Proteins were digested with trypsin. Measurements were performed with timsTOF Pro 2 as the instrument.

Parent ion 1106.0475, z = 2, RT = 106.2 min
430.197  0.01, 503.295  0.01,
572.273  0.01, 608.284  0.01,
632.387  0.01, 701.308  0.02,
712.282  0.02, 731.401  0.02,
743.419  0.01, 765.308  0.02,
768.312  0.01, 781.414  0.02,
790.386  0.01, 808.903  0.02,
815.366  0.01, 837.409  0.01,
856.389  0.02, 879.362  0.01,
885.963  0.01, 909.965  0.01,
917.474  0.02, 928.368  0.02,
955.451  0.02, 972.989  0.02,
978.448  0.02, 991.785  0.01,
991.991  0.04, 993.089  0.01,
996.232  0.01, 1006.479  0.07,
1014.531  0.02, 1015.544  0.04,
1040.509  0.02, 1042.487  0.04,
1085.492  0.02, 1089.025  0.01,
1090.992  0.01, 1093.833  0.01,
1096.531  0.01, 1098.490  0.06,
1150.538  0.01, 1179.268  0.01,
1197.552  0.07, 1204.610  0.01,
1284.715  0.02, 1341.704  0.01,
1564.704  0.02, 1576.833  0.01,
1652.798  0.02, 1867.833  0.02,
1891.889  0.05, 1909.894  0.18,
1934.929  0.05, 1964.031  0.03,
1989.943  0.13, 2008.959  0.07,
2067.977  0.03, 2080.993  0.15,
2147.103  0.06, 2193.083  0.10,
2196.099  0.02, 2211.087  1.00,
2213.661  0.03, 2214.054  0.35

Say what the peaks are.
731.401: y7
917.474: y9
1014.531: y10
991.991: y17(2+)
765.308: b6
928.368: b7
1197.552: b9
790.386: b13(2+)
1909.894: b16
955.451: b16(2+)
2008.959: b17
1040.509: b18(2+)
909.965: y16-NH3(2+)
2080.993: y18-NH3
701.308: b6-CH4SO
1891.889: b16-H2O
2211.087: precursor

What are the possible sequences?
1. LDM(ox)PYEYLRPSVVENSVAI [0.99]

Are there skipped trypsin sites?
None.

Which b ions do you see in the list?
b6, b7, b9, b13, b16, b17 and b18.